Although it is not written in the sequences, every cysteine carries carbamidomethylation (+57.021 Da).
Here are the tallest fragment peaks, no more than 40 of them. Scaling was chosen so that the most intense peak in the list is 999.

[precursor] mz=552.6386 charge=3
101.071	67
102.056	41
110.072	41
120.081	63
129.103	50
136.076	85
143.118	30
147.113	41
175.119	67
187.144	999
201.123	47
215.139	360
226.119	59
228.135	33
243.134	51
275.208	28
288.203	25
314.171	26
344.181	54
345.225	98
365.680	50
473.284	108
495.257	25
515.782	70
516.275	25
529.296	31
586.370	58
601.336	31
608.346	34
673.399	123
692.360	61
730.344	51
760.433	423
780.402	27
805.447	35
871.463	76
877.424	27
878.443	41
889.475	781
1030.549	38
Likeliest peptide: QALEALPQLSSGADKK, probability 90%
Elemental formula: C71H122N20O25
Calculated monoisotopic mass: 1654.8890 Da
Protein's organism: Homo sapiens
Neutral mass: 1654.894 Da
Order not shown by the fragments: Q1-L6, P7-Q8, S10-D14
Explained peaks: 147.113: y1, 275.208: y2, 692.360: y7, 805.447: y8, 1030.549: y10, 515.782: y10++, 129.103: y1-H2O, 495.257: b5-H2O, 608.346: b6-H2O, 101.071: a1, 102.056: imm E
Likely co-fragmented peptide: TLESSIQGLR, 2+, precursor 552.31. Ions: 175.119: y1, 215.139: b2, 288.203: y2, 344.181: b3, 345.225: y3, 473.284: y4, 586.370: y5, 673.399: y6, 760.433: y7, 889.475: y8

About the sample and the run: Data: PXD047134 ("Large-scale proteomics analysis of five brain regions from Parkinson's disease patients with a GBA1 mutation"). Biological source: Homo sapiens. Recorded for this sample: material: brain tissue; clinical group: idiopathic Parkinson's disease. Enzyme used for proteolysis: trypsin. Recorded with HCD fragmentation (instrument: Q Exactive HF).